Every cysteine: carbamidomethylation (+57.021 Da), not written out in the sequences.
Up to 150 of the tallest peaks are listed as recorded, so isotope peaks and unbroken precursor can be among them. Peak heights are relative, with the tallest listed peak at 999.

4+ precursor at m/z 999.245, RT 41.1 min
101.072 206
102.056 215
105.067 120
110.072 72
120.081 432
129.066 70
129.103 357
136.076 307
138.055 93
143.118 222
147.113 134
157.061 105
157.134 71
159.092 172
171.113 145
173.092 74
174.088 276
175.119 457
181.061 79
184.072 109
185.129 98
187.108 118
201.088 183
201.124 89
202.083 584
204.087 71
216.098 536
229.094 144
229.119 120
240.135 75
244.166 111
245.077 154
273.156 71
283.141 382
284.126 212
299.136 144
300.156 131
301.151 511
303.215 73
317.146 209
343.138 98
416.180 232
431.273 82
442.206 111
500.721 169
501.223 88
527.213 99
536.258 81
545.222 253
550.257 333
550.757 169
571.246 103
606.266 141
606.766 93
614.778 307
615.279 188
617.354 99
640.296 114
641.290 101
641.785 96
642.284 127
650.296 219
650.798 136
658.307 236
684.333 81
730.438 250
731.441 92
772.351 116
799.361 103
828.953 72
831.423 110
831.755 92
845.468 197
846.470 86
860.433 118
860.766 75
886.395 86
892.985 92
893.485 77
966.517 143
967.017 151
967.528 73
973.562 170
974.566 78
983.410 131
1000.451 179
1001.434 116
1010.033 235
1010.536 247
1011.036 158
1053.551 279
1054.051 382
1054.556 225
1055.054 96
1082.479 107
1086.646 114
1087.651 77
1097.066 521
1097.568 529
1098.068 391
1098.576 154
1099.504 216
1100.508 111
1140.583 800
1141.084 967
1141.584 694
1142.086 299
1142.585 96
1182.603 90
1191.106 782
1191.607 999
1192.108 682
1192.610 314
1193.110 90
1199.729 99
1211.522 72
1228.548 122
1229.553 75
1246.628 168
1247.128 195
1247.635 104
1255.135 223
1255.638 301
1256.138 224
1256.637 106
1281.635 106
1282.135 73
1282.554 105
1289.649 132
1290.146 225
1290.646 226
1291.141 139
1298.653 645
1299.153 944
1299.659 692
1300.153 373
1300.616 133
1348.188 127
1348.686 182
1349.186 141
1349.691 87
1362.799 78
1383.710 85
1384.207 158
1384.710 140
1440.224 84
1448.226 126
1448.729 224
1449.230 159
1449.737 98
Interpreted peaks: y1 +R (175.119); y2 +K (303.215); y3 +Q (431.273); y4 +W (617.354); y5 +L (730.438); y6 +D (845.468); y7 +K (973.562); y8 +L (1086.646); y9 +L (1199.729); y10 +Y (1362.799); y12 2+ +YM (828.953); y13 2+ +Q (892.985); y14 2+ +F (966.517); y15 2+ +S (1010.033); y16 2+ +S (1053.551); y17 2+ +S (1097.066); y18 2+ +S (1140.583); y19 2+ +T (1191.106); y20 2+ +Q (1255.135); y21 2+ +S (1298.653); y22 2+ +V (1348.188); y23 2+ +A (1383.710); y24 2+ +E (1448.226); b2 +NS (202.083); b3 +V (301.151); b4 +D (416.180); b5 +E (545.222); b6 +L (658.307); b7 +N (772.351); b8 +N (886.395); b10 +NV (1099.504); b11 +E (1228.548); y19-NH3 2+ (1182.603); y20-NH3 2+ (1246.628); y21-H2O 2+ (1289.649); b2-H2O (184.072); b3-H2O (283.141); b3-NH3 (284.126); b5-H2O (527.213); b6-H2O (640.296); b9-NH3 (983.410); b10-NH3 (1082.479); b11-NH3 (1211.522); b12-NH3 (1282.554); a2 (174.088); a3 (273.156); int. AV-CO (143.118); int. AV (171.113); int. EA-CO (173.092); int. SV (187.108); int. EA (201.088); int. VE-CO (201.124); int. SQ (216.098); int. NN (229.094); int. VE (229.119); int. DE (245.077); int. SQT-H2O (299.136); int. VEA (300.156); int. SQT (317.146); int. NNN (343.138); int. NNNV (442.206); Q immonium (101.072); E immonium (102.056); F immonium (120.081); Y immonium (136.076); W immonium (159.092); y5 13C (731.441); y6 13C (846.470); y13 2+ 13C (893.485); y14 2+ 13C (967.017); y14 2+ 13C2 (967.528); y7 13C (974.566); y15 2+ 13C (1010.536); y15 2+ 13C2 (1011.036); y16 2+ 13C (1054.051); y16 2+ 13C2 (1054.556); y16 2+ 13C3 (1055.054); y8 13C (1087.651); y17 2+ 13C (1097.568); y17 2+ 13C2 (1098.068); y17 2+ 13C3 (1098.576); b10 13C (1100.508); y18 2+ 13C (1141.084); y18 2+ 13C2 (1141.584); y18 2+ 13C3 (1142.086); y19 2+ 13C (1191.607); y19 2+ 13C2 (1192.108); y19 2+ 13C3 (1192.610); b11 13C (1229.553); y20-NH3 2+ 13C (1247.128); y20-NH3 2+ 13C2 (1247.635); y20 2+ 13C (1255.638); y20 2+ 13C2 (1256.138); y20 2+ 13C3 (1256.637); y21-H2O 2+ 13C (1290.146); y21-H2O 2+ 13C2 (1290.646); y21-H2O 2+ 13C3 (1291.141); y21 2+ 13C (1299.153); y21 2+ 13C2 (1299.659); y21 2+ 13C3 (1300.153); y22 2+ 13C (1348.686); y22 2+ 13C2 (1349.186); y22 2+ 13C3 (1349.691); y23 2+ 13C (1384.207); y23 2+ 13C2 (1384.710); y24 2+ 13C (1448.729); y24 2+ 13C2 (1449.230); y24 2+ 13C3 (1449.737)
Top candidate: NSVDELNNNVEAVSQTSSSSFQYMYLLKDLWQKR, probability 99%
Mods: none
Share of listed intensity explained: 83%
Protein: Fibrinogen beta chain (FGB, P02675)
Protein's organism: Homo sapiens
Neutral mass: 3992.951 Da
Stretches of unproven order: N1-S2, N9-V10, Y23-M24

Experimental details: Sample source (organism): Homo sapiens. The protease here was trypsin. The fragments were produced by HCD.